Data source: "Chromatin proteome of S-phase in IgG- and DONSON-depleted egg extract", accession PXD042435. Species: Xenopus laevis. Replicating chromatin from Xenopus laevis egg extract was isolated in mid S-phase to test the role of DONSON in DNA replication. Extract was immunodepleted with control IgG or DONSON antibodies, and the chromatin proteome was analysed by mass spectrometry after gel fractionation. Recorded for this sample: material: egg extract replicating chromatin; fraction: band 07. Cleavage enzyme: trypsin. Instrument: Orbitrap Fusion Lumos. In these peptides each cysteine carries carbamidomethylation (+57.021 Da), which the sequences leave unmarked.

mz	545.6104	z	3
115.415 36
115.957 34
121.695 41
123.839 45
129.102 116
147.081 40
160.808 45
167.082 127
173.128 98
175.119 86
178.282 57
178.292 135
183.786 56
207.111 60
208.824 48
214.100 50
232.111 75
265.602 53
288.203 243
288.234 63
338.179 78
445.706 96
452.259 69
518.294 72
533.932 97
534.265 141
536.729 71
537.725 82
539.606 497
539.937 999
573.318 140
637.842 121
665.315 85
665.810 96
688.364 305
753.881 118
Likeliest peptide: QMTEKDREVTEIR
Estimated probability: 99%
Formula: C66H115N21O25S; Theoretical neutral mass: 1633.8094 Da; Precursor error: +0.0 ppm; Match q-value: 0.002; Observed mass: 1633.809 Da
Fragment assignments: 175.119 [y_1]; 288.203 [y_2]; 518.294 [y_4]; 573.318 [y_9++]; 637.842 [y_10++]; 688.364 [y_11++]; 753.881 [y_12++]; 665.315 [b_11-H2O++]; 665.810 [b_11-NH3++]; 232.111 [a_2]; 539.606 [parent-H2O+++]; 539.937 [parent-NH3+++]